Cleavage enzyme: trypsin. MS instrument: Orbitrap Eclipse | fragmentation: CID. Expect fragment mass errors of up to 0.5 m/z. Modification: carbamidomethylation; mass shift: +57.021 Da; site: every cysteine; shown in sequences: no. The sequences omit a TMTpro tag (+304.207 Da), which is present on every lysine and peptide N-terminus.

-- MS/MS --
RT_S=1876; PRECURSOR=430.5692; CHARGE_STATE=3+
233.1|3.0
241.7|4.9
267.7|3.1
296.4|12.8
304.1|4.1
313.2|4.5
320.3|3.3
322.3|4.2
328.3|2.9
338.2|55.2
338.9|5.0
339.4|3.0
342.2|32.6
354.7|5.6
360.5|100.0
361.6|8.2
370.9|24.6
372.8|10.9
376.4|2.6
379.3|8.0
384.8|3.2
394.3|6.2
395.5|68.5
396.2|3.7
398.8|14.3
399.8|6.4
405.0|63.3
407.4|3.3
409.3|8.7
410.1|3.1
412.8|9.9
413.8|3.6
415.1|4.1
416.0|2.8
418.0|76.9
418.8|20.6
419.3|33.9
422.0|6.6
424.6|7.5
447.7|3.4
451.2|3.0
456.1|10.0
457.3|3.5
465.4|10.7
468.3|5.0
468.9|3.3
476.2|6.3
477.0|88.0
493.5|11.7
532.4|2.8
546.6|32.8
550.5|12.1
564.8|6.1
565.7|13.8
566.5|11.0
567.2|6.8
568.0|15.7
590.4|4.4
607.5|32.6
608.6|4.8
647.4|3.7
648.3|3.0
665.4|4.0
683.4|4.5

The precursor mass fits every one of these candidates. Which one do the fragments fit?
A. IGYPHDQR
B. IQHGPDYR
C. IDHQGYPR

B: IQHGPDYR. The counts of b and y ions that match are 1 for A, 12 for B and 3 for C.

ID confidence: 98%
Peaks accounted for: 338.2: y2, 550.5: y4, 607.5: y5, 372.8: y6(2+), 546.6: b2, 370.9: b4(2+), 419.3: b5(2+), 477.0: b6(2+), 608.6: y5 iso1